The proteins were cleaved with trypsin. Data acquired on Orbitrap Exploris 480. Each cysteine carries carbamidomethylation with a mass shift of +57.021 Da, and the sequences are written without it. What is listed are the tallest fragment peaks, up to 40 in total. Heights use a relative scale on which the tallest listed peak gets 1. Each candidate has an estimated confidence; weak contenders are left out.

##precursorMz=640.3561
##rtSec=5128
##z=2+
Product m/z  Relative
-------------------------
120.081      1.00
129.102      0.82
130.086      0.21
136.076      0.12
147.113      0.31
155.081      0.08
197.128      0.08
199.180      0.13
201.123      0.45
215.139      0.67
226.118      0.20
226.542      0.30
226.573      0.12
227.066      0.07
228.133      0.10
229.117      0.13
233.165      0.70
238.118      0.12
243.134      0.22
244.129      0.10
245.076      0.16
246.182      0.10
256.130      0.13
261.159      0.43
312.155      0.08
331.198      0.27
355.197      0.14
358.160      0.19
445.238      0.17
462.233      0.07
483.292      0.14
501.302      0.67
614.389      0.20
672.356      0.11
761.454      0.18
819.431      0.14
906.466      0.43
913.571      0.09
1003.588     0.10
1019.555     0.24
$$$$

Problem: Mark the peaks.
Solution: {"y1": 147.11, "y3": 331.20, "y4": 445.24, "y6": 672.36, "y7": 819.43, "y8": 906.47, "y9": 1019.56, "b2": 261.16, "y1-H2O": 129.10, "y1-NH3": 130.09, "a2": 233.17, "int(IS)": 201.12, "int(NI)": 228.13, "int(ISFN)": 462.23, "immonium F": 120.08}

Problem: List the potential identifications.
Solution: FLISFNINPSK, 0.99

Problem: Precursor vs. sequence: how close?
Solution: Calc. m/z 640.3559, error +0.3 ppm.

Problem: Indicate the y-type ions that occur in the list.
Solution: y1, y3, y4, y6, y7, y8 and y9.

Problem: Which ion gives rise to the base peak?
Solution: For m/z 120.081, the assignment is immonium F: the immonium ion of phenylalanine.